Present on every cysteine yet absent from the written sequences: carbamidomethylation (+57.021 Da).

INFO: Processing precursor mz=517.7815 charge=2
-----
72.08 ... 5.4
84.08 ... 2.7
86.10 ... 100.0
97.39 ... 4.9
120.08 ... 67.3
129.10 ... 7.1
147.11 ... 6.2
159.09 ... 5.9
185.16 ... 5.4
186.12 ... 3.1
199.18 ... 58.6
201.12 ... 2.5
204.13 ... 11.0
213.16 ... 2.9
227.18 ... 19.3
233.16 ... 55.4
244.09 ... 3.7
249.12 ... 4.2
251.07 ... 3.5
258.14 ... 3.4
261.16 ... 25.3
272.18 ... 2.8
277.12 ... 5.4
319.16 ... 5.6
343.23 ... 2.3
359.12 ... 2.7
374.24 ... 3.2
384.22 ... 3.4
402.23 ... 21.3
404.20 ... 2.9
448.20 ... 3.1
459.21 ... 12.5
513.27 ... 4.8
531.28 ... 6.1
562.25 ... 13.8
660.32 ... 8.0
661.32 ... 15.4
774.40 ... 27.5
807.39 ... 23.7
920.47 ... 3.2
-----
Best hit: FLLVNEDGK
Assignment confidence: 99%
Lower-ranked matches: none close
Mods: none | Precursor error: +3.9 ppm | Matched intensity: 79% | Precursor neutral mass: 1033.548 Da | Residues the ladder does not order: F1-L2
Peak identities: 147.11 y1 | 204.13 y2 | 319.16 y3 | 448.20 y4 | 562.25 y5 | 661.32 y6 | 774.40 y7 | 261.16 b2 | 374.24 b3 | 129.10 y1-H2O | 186.12 y2-H2O | 233.16 a2 | 185.16 internal-LV-CO | 199.18 internal-LL-CO | 213.16 internal-LV | 227.18 internal-LL | 244.09 internal-NE | 359.12 internal-NED | 72.08 Imm-V | 84.08 Imm-K-NH3 | 86.10 Imm-L/I | 120.08 Imm-F

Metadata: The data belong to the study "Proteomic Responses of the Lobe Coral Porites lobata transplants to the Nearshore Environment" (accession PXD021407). The sample was prepared from Porites lobata. Protein digestion was performed with trypsin. Instrument: Q Exactive, HCD.